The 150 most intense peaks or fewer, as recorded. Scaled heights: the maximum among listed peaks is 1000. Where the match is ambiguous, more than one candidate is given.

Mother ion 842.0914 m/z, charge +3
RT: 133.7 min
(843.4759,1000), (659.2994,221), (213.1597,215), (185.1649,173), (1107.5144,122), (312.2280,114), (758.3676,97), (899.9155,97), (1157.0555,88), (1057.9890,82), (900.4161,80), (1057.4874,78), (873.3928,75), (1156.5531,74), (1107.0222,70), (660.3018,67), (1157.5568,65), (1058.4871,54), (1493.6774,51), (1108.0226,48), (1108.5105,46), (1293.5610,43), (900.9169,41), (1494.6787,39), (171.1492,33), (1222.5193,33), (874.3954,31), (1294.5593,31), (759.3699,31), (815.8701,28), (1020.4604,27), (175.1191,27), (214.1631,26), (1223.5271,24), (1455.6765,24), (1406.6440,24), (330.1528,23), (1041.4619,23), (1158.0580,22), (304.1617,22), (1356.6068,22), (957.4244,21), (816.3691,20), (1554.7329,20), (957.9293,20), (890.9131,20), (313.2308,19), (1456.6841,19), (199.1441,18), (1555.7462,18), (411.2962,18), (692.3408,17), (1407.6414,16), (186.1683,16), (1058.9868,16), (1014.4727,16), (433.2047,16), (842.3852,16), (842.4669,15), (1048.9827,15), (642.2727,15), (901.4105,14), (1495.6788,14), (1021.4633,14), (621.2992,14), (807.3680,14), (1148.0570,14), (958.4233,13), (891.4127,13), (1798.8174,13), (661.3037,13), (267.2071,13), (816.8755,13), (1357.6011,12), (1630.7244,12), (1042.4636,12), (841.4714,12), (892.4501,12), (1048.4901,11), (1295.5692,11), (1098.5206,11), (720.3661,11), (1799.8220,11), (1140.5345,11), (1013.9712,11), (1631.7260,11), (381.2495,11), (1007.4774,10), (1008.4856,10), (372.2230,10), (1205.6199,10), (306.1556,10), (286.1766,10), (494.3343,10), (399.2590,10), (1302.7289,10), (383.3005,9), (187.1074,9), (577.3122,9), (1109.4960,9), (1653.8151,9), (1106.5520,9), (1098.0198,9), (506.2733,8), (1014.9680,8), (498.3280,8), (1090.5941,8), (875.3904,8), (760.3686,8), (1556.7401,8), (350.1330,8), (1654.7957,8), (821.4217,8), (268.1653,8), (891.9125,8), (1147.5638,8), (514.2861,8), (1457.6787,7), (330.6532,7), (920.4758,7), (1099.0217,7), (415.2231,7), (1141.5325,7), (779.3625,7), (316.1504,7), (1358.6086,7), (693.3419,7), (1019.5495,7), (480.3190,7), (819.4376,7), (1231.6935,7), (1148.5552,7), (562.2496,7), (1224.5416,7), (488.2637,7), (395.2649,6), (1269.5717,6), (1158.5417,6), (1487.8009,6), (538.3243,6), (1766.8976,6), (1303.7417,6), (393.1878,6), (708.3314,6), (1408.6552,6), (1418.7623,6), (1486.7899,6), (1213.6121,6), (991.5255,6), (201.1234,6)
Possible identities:
1. VIVVSLDPAHSLADSFDVPEEER, probability 0.99
Calculated monoisotopic mass: 2523.2493 Da; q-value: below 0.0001; From protein: Putative arsenical pump-driving ATPase 1 (arsA1, O66908); Residues: 32-54; Organism: Aquifex aeolicus
Explained peaks: 171.1492 int(VV-CO), 175.1191 y1, 185.1649 a2, 186.1683 a2 iso1, 187.1074 int(VS), 199.1441 int(VV), 201.1234 int(SL), 213.1597 b2, 214.1631 b2 iso1, 268.1653 int(VVS-H2O), 286.1766 int(VVS), 304.1617 y2, 306.1556 int(PAH), 312.2280 b3, 313.2308 b3 iso1, 316.1504 int(SLD), 330.1528 y5^2+, 330.6532 y5^2+ iso1, 350.1330 int(DSF), 383.3005 a4, 393.1878 int(PAHS), 399.2590 int(IVVS), 411.2962 b4, 433.2047 y3, 480.3190 b5-H2O, 498.3280 b5, 506.2733 int(PAHSL), 562.2496 y4, 577.3122 int(PAHSLA), 642.2727 y5-NH3, 659.2994 y5, 660.3018 y5 iso1, 661.3037 y5 iso2, 758.3676 y6, 759.3699 y6 iso1, 760.3686 y6 iso2, 815.8701 y14^2+, 816.3691 y14^2+ iso1, 816.8755 y14^2+ iso2, 873.3928 y7, 874.3954 y7 iso1, 890.9131 y16-H2O^2+, 891.4127 y16-H2O^2+ iso1, 891.9125 y16-H2O^2+ iso2, 899.9155 y16^2+, 900.4161 y16^2+ iso1, 900.9169 y16^2+ iso2, 901.4105 y16^2+ iso3, 957.4244 y17^2+, 957.9293 y17^2+ iso1, 958.4233 y17^2+ iso2, 1013.9712 y18^2+, 1014.4727 y18^2+ iso1, 1014.9680 y18^2+ iso2, 1020.4604 y8, 1021.4633 y8 iso1, 1048.4901 y19-H2O^2+, 1048.9827 y19-H2O^2+ iso1, 1057.4874 y19^2+, 1057.9890 y19^2+ iso1, 1058.4871 y19^2+ iso2, 1058.9868 y19^2+ iso3, 1098.0198 y20-H2O^2+, 1098.5206 y20-H2O^2+ iso1, 1099.0217 y20-H2O^2+ iso2, 1107.0222 y20^2+, 1107.5144 y20^2+ iso1, 1108.0226 y20^2+ iso2, 1156.5531 y21^2+, 1157.0555 y21^2+ iso1, 1157.5568 y21^2+ iso2, 1158.0580 y21^2+ iso3, 1222.5193 y10, 1223.5271 y10 iso1, 1231.6935 b12, 1293.5610 y11, 1294.5593 y11 iso1, 1295.5692 y11 iso2, 1406.6440 y12, 1407.6414 y12 iso1, 1408.6552 y12 iso2, 1486.7899 b15-H2O, 1487.8009 b15-H2O iso1, 1493.6774 y13, 1494.6787 y13 iso1, 1495.6788 y13 iso2, 1630.7244 y14, 1631.7260 y14 iso1, 1766.8976 b17, 1798.8174 y16, 1799.8220 y16 iso1

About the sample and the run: Organism of origin: Aquifex aeolicus. Conditions of this sample: strain: VF5; material: cells; medium: SME mineral medium with thiosulfate under H2/CO2; time: late exponential phase; extract: total protein extract (5% SDS), S-Trap digestion. Cleaved with trypsin. Tandem mass spectra were obtained on Q Exactive by means of HCD fragmentation.